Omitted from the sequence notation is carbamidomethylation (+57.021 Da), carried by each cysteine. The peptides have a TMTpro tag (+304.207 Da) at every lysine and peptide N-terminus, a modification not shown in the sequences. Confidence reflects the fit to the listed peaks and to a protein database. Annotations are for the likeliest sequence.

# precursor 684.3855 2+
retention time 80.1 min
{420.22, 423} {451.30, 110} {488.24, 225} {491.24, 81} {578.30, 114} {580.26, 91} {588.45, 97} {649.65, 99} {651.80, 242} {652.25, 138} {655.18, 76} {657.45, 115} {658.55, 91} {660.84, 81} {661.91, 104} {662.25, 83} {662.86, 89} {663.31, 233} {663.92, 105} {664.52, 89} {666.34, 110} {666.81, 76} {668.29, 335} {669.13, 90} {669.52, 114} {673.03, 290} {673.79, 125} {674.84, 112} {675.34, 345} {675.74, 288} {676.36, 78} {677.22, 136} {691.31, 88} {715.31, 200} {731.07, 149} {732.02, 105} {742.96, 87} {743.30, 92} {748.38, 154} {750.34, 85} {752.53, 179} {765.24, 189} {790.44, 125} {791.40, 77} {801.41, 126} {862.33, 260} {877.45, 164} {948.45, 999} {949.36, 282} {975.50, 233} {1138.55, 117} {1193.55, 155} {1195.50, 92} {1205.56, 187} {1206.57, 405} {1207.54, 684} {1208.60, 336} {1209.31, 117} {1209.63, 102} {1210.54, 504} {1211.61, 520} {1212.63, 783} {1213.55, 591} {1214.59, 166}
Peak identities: 677.22 -> y6+, 790.44 -> y7+ +L, 877.45 -> y8+ +S, 948.45 -> y9+ +A, 420.22 -> b1+ +D, 491.24 -> b2+ +A, 578.30 -> b3+ +S, 691.31 -> b4+ +L, 748.38 -> b5+ +G, 862.33 -> b6+ +N, 975.50 -> b7+ +L, 1193.55 -> b9+ +FA, 488.24 -> y4-H2O+, 663.31 -> a4+, 675.34 -> precursor-H2O++, 791.40 -> y7+ iso1, 949.36 -> y9+ iso1
Peptide call: DASLGNLFAR (0.99)
Modifications: only the fixed ones | Molecular formula: C54[13C]7H99N15[15N]2O18 | Precursor error: +2.6 ppm | Explained intensity: 31% | Bond coverage: 8 of 9 | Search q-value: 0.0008 | Precursor neutral mass: 1366.756 Da | Specificity: one end was not made by the enzyme | Residues whose order the peaks leave open: F8-A9

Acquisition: The sample was obtained from Macaca mulatta. Sample details: run type: fraction series; material: seminal fluid; mixed conditions: pre-THC, moderate THC, heavy THC and post-discontinuation samples plus pooled reference. Peptides were generated by digestion with trypsin. For these measurements the instrument was Orbitrap Fusion. MS2 resolution: low (0.5 m/z tolerance).